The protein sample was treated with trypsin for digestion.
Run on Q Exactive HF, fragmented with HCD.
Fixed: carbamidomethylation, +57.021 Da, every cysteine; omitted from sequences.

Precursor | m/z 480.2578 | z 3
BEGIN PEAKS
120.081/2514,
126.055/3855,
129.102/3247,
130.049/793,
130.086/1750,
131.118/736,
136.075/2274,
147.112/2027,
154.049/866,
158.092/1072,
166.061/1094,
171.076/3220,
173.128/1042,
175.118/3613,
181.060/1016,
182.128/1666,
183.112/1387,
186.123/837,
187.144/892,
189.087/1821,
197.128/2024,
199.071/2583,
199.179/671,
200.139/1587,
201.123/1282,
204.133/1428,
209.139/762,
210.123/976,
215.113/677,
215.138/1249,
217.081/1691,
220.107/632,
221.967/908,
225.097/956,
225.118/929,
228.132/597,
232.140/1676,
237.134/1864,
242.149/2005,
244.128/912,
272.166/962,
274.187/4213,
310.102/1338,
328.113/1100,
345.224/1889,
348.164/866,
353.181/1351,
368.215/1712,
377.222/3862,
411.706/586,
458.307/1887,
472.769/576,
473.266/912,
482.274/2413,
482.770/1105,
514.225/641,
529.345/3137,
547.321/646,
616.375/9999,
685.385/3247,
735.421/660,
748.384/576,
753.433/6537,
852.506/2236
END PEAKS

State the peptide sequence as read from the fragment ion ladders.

The precursor m/z of 480.2578 at charge 3+ translates to a neutral mass of 1437.752 Da.

The y-ion series, read from the C-terminus, with a start of 19.018 (water plus a proton):
y1 175.118: +156.100 = R
y2 232.140: +57.022 = G
y3 345.224: +113.084 = L/I
y4 458.307: +113.083 = L/I
y5 529.345: +71.038 = A
y6 616.375: +87.030 = S
y7 753.433: +137.058 = H
y8 852.506: +99.073 = V
What is left from the last y ion to MH+: 586.25 = an unassigned stretch

These steps get as far as (586.25 Da)VHSALLGR, leaving the gaps open. Mass does not tell L from I, so L stands for either.

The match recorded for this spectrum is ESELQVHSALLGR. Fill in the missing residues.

Gap 586.25 -> ESELQ (586.260)
Calculated mass 1437.758 Da; observed 1437.752 Da.

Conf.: 99%
Fragment assignments: 616.375 is y6; 753.433 is y7; 377.222 is y7(2+); 175.118 is y1; 529.345 is y5; 199.071 is b2-H2O; 482.274 is y9-NH3(2+); 852.506 is y8; 242.149 is internal LQ; 345.224 is y3; 458.307 is y4; 237.134 is internal VH; 189.087 is a2; 368.215 is y7-H2O(2+); 217.081 is b2; 232.140 is y2; 200.139 is internal QV-CO; 328.113 is b3-H2O; 158.092 is y1-NH3; 225.097 is internal HS; 209.139 is internal VH-CO; 215.113 is y2-NH3; 735.421 is y7-H2O; 547.321 is y10(2+); 228.132 is internal QV